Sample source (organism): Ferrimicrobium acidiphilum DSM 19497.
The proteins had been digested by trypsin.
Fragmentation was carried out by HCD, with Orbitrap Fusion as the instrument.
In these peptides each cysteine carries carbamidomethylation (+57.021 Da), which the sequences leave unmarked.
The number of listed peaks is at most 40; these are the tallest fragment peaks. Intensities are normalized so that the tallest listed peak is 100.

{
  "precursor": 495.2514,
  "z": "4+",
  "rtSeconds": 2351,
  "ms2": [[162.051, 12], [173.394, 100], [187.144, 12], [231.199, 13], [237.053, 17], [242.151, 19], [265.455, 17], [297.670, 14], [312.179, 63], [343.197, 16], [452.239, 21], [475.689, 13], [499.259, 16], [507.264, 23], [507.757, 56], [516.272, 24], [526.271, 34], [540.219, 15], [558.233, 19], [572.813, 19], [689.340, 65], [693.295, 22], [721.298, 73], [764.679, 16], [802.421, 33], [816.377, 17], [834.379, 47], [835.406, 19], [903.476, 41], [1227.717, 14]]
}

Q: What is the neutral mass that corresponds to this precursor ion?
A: First m/z − 1.00728, then × 4: 1976.976 Da.

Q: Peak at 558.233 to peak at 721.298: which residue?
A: Taking the difference yields 163.065, in agreement with tyrosine (Y), residue mass 163.063.

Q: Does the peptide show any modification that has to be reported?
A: No modification to report.

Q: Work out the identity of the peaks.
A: 721.298 = b6, 689.340 = y5, 312.179 = y2, 507.757 = y8-17^2+, 834.379 = b7, 903.476 = y7, 526.271 = y4, 802.421 = y6, 516.272 = y8^2+, 507.264 = y8-18^2+, 452.239 = y7^2+, 558.233 = b5, 572.813 = y9^2+, 242.151 = internal-LQ, 816.377 = b7-18, 343.197 = internal-LQT, 540.219 = b5-18

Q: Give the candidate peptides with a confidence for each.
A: EHSFGYLLQTLYVDHR 99%

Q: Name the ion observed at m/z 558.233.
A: At m/z 558.233 the ion is b5, which denotes the first 5 residues (EHSFG), charge 1+.

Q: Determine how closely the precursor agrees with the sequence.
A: By calculation the m/z is 495.2509, which means an error of +1.0 ppm.